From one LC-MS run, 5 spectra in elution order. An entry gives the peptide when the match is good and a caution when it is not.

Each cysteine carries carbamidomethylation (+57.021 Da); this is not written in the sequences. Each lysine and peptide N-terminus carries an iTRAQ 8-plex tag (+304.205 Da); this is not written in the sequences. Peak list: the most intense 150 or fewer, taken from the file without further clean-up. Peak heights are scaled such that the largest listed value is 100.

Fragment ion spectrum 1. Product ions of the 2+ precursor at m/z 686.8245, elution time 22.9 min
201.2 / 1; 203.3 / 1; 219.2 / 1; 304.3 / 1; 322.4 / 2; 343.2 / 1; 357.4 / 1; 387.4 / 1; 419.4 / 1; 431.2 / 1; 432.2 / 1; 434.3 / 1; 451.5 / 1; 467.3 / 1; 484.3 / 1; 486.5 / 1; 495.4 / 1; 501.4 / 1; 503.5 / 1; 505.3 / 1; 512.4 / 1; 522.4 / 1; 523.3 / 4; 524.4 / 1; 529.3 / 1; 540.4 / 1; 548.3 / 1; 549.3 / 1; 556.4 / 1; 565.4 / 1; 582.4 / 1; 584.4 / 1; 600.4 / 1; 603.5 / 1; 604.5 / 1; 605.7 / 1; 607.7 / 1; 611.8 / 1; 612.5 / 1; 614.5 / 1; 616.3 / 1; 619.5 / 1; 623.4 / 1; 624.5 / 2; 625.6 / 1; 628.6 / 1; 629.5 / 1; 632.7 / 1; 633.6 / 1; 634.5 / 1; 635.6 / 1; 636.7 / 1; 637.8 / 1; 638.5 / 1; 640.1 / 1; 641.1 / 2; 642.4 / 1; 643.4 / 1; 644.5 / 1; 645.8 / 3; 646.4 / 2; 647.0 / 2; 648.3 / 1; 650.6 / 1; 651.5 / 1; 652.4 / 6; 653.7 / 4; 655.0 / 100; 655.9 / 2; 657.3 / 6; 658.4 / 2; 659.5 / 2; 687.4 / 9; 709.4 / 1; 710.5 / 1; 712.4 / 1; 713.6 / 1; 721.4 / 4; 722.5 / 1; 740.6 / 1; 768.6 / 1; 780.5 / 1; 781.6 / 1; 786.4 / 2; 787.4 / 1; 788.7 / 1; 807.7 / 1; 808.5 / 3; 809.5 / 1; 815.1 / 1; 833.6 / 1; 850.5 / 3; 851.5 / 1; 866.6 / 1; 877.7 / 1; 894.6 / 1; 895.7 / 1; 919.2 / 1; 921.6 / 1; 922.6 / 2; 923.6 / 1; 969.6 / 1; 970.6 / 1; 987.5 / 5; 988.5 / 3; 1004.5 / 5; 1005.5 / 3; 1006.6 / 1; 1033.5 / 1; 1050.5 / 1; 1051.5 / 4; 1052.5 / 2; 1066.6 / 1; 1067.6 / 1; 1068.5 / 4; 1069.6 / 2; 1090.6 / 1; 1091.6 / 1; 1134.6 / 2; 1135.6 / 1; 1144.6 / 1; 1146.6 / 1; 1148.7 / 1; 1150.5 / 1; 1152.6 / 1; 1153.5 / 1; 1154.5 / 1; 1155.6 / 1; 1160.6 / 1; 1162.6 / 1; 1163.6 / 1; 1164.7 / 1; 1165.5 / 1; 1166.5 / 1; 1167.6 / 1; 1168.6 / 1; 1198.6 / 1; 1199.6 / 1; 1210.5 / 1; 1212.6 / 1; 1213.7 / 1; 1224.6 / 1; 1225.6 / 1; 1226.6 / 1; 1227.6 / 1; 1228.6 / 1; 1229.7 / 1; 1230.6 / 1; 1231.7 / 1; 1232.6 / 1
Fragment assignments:
ion	m/z
y6	721.4
y7 +E	850.5
b1 +W(+31.99)	523.3
b2 +E	652.4
b4 +GV	808.5
b5 +N	922.6
b6 +M(+15.99)	1069.6
b6-H2O	1051.5
b1 M+1	524.4
y6 M+1	722.5
b4 M+1	809.5
y7 M+1	851.5
b5 M+1	923.6
Shortlist:
#1 W(+31.99)EGVNM(+15.99)ER | low

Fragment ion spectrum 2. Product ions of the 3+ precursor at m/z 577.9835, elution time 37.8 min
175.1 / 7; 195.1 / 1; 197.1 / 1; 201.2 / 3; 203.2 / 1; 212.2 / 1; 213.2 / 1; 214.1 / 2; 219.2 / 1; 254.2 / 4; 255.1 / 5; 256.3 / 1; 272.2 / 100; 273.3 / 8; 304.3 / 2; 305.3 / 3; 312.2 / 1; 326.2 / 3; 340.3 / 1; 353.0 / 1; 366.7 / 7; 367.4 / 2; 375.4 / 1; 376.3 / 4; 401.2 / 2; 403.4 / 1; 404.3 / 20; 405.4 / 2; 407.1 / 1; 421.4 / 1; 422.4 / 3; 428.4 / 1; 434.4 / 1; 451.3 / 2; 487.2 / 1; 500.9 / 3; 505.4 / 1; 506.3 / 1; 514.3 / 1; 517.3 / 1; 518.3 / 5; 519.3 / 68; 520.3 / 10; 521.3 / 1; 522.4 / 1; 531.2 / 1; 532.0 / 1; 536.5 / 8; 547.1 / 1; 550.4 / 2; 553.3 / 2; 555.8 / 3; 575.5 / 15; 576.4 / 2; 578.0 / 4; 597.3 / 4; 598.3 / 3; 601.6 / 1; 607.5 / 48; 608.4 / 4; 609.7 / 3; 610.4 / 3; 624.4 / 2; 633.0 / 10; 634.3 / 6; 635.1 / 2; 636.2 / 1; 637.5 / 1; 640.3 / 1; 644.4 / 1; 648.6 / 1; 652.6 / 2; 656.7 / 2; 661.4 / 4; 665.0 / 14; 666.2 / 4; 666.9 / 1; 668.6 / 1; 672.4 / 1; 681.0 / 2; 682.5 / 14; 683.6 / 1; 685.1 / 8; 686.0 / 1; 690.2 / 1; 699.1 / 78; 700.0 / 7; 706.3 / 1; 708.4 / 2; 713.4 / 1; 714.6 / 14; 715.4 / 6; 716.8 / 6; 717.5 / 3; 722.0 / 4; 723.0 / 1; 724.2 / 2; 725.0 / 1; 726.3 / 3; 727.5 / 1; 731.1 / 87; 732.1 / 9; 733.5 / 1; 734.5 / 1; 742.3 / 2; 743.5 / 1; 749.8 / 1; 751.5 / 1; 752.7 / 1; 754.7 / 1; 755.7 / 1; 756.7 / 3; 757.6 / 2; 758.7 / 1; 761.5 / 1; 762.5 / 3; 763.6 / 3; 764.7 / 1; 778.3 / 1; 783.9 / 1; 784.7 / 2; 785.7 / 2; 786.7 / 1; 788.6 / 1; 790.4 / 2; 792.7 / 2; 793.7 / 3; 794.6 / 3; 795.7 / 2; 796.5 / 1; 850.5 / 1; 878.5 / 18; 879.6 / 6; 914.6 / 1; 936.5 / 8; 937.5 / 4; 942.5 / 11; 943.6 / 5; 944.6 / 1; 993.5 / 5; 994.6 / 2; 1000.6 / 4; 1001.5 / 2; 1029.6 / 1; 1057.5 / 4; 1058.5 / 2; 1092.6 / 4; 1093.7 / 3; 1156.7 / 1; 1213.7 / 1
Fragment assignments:
ion	m/z
y1 +R	175.1
y2 +P	272.2
y5 +M(+15.99)IE	661.4
y6 +E	790.4
y8(2+) +PL	500.9
y10(2+) +GR	607.5
y11(2+) +N(+0.98)	665.0
b1 +V	404.3
b2 +N(+0.98)	519.3
b4(2+) +GR	366.7
b6 +PL	942.5
b7(2+) +E	536.5
b8(2+) +M(+15.99)	609.7
b10(2+) +IE	731.1
y2-NH3	255.1
a1	376.3
b1 M+1	405.4
b2 M+1	520.3
b6 M+1	943.6
Shortlist:
#1 VN(+0.98)GRPLEM(+15.99)IEPR | very high
Theoretical neutral mass: 1730.9292 Da

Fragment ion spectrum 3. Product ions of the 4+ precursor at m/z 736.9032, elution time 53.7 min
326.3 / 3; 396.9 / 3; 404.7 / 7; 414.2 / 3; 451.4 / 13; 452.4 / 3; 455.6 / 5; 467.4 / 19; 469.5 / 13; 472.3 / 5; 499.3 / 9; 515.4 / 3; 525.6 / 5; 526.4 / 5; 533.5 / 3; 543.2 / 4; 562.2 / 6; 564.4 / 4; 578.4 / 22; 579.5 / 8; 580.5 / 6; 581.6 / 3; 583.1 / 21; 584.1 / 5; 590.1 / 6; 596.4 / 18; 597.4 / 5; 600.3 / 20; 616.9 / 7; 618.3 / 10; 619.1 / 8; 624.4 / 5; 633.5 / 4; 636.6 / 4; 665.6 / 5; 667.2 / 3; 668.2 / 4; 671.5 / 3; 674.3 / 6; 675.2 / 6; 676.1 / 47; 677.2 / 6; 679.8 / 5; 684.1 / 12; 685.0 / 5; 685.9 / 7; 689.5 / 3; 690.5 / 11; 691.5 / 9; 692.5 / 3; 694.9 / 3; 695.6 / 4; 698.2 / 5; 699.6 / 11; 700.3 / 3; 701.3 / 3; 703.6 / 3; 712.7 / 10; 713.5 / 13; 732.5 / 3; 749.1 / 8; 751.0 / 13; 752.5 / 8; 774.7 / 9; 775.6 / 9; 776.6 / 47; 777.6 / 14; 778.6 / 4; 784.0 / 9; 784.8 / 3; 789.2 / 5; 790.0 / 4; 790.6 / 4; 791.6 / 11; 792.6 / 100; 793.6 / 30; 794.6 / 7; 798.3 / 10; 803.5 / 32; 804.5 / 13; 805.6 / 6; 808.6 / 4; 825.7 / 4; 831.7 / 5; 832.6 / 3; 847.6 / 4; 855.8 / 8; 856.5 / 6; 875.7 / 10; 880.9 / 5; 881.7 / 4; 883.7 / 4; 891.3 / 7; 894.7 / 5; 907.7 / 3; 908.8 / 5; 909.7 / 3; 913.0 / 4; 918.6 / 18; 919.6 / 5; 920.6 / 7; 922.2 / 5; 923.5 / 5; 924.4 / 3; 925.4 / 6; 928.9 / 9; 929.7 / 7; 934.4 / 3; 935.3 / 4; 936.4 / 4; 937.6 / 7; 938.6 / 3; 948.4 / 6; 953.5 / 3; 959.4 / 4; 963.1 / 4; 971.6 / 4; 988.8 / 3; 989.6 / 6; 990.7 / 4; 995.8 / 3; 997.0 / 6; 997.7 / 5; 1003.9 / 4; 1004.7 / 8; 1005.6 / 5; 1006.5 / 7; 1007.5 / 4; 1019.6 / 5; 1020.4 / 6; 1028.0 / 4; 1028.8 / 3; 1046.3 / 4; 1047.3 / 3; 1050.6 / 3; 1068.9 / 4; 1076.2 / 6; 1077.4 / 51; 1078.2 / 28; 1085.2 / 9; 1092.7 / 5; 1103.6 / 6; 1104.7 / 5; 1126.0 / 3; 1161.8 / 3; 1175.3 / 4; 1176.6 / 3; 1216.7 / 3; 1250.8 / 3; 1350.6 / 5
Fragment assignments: nothing assigned
Shortlist: none found

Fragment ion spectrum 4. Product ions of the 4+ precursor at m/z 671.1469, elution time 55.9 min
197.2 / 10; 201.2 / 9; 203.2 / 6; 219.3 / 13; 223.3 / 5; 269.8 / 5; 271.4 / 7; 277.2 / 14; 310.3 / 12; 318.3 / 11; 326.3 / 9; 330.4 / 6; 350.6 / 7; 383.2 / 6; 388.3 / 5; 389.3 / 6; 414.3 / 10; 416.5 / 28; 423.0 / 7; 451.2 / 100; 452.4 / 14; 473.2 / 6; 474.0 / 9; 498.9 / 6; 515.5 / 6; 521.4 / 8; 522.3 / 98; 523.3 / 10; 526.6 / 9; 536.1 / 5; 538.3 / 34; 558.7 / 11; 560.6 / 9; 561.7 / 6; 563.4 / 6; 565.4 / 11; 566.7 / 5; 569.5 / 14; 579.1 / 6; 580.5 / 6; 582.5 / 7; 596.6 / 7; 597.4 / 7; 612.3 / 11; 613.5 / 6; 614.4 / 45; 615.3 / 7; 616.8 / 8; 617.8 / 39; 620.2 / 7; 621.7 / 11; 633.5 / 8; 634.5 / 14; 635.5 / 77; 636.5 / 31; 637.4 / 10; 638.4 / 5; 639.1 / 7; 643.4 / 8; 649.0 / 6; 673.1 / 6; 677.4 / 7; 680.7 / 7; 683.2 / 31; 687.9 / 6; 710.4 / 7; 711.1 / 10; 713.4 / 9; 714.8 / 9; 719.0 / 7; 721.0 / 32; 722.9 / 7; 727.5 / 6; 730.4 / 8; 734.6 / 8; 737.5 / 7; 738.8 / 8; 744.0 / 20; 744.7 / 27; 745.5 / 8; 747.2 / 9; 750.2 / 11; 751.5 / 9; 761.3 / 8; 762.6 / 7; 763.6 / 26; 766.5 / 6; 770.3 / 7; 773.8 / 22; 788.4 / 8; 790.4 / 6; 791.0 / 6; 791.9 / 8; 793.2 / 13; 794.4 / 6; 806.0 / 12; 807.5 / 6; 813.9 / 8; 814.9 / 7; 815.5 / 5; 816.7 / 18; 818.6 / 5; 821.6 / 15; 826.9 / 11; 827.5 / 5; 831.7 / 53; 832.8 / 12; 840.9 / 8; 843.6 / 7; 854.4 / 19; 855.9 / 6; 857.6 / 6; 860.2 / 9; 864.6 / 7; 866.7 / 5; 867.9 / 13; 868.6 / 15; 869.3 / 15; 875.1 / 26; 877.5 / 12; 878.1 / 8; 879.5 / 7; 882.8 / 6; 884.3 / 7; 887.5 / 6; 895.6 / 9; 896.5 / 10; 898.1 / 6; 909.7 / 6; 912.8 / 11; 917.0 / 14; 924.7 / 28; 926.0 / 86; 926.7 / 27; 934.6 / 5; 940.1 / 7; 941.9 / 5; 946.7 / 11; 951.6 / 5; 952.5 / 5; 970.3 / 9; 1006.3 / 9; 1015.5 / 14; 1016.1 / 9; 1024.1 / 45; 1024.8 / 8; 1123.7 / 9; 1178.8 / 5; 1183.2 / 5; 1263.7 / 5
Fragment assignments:
ion	m/z
y1 +K	451.2
y2 +A	522.3
y3 +L	635.5
y4 +V	734.6
y5 +P	831.7
y5(2+)	416.5
y6 +D	946.7
y6(2+)	474.0
y8(2+) +PL	579.1
y11(2+) +KDN	909.7
b3 +W(+31.99)LD	751.5
b4 +L	864.6
b7(2+) +KDN	763.6
b9(2+) +PL	868.6
b10(2+) +D	926.0
b12(2+) or y13(2+)	1024.1
y1 M+1	452.4
y5 M+1	832.8
Shortlist:
#1 W(+31.99)LDLKDNPLDPVLAK | high
Theoretical neutral mass: 2680.5568 Da

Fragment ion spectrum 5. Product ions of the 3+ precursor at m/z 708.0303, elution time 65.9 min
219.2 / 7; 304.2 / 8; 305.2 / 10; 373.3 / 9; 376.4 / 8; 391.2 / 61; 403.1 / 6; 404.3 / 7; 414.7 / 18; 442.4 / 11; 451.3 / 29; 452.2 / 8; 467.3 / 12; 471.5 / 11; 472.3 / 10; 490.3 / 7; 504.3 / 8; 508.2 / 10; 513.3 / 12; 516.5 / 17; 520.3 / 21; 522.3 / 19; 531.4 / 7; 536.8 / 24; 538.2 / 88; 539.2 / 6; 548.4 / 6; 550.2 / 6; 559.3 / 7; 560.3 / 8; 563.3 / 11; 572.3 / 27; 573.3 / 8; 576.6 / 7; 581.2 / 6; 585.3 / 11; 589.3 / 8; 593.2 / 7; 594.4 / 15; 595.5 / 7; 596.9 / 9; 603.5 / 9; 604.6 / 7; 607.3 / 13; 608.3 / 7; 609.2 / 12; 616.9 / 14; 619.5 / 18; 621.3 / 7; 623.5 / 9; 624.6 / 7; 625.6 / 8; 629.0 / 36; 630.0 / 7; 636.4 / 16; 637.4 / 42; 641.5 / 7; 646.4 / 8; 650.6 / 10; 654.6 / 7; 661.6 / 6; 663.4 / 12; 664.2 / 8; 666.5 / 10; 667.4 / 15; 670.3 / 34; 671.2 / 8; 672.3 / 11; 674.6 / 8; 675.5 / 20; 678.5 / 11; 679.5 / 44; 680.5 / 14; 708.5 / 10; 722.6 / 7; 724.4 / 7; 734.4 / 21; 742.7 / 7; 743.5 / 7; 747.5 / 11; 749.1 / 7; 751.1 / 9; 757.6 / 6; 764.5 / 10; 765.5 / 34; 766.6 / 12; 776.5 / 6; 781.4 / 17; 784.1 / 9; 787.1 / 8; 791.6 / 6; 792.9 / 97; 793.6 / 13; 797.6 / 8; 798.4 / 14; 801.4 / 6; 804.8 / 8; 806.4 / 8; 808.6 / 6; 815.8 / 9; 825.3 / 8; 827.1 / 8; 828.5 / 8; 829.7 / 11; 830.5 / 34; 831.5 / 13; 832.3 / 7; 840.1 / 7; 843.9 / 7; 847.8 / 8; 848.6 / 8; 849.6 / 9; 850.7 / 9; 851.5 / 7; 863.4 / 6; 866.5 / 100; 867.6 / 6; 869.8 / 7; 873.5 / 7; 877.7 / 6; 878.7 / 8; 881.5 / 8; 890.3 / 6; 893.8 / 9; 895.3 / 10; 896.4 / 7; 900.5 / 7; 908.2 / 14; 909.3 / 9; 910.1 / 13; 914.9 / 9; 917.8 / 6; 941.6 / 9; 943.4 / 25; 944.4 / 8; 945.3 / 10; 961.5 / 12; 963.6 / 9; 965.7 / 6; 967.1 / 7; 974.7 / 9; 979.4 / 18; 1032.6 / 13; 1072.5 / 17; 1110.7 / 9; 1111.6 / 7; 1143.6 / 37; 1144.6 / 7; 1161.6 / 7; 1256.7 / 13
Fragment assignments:
ion	m/z
y2 +ER	304.2
y3 +S	391.2
y4 +F	538.2
y5 +V	637.4
y6 +Q	765.5
y8(2+) +LT	490.3
b3 +GSW(+31.99)	667.4
b4 +Y	830.5
b6 +IE	1072.5
b7 +A	1143.6
b7(2+)	572.3
b8 +L	1256.7
b8(2+)	629.0
b9(2+) +T	679.5
b11(2+) +QV	792.9
b13(2+) +FS	910.1
b14(2+) +E	974.7
y4-H2O	520.3
y10-H2O	1161.6
b9-H2O(2+)	670.3
b12(2+) or y7	866.5
y4 M+1	539.2
y6 M+1	766.6
b4 M+1	831.5
b7 M+1	1144.6
Shortlist:
#1 GSW(+31.99)YIEALTQVFSER | high
Theoretical neutral mass: 2121.0685 Da

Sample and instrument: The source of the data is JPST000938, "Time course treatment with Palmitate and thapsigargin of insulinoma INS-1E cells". Material from Rattus rattus was analysed. Experimental condition: material: INS-1E insulinoma cells; strain: INS-1E. The sample was digested using trypsin. The peptide ions were fragmented by CID; the mass spectrometer was LTQ Orbitrap Velos. Fragment masses are of low resolution, good to about 0.5 m/z.